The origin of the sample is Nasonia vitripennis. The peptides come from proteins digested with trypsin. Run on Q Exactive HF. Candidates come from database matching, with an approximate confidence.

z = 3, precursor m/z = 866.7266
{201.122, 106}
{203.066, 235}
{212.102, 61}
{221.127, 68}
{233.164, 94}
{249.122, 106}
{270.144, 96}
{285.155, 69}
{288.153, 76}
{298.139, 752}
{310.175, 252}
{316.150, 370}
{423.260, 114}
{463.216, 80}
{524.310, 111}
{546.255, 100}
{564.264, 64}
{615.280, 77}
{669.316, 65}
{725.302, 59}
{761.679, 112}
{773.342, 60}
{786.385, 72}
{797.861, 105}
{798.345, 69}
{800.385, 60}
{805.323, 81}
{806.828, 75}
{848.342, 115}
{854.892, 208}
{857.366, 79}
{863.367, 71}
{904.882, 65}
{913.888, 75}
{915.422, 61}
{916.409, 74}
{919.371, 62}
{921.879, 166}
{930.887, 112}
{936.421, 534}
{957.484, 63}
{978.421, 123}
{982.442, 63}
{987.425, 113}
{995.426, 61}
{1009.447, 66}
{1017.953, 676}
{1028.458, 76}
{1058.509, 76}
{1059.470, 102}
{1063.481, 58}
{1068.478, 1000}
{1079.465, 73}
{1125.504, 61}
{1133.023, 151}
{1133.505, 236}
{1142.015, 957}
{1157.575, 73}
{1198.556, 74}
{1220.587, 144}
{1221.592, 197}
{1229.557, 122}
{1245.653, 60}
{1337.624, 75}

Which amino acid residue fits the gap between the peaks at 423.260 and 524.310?
The gap amounts to 101.050; the matching residue is threonine (T) at residue mass 101.048.

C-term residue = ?
Lysine, symbol K.

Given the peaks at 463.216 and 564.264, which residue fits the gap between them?
The step is 101.048; threonine (T) has residue mass 101.048 and matches it.

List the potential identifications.
DSIFTYYNQEHREEMMTLYK
Assignment confidence: very high, 99%

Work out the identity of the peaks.
201.122 int. SI, 203.066 b2, 221.127 int. FT-28, 249.122 int. FT, 288.153 a3, 298.139 b3-18, 310.175 y2, 316.150 b3, 423.260 y3, 463.216 b4, 524.310 y4, 546.255 b5-18, 564.264 b5, 669.316 y10^2+, 761.679 y17^3+, 786.385 y6, 797.861 y12^2+, 854.892 y13^2+, 915.422 y7, 936.421 y14^2+, 1009.447 y15-17^2+, 1017.953 y15^2+, 1059.470 y16-18^2+, 1068.478 y16^2+, 1079.465 b17-18^2+, 1133.505 y17-17^2+, 1142.015 y17^2+, 1198.556 y18^2+, 1337.624 y10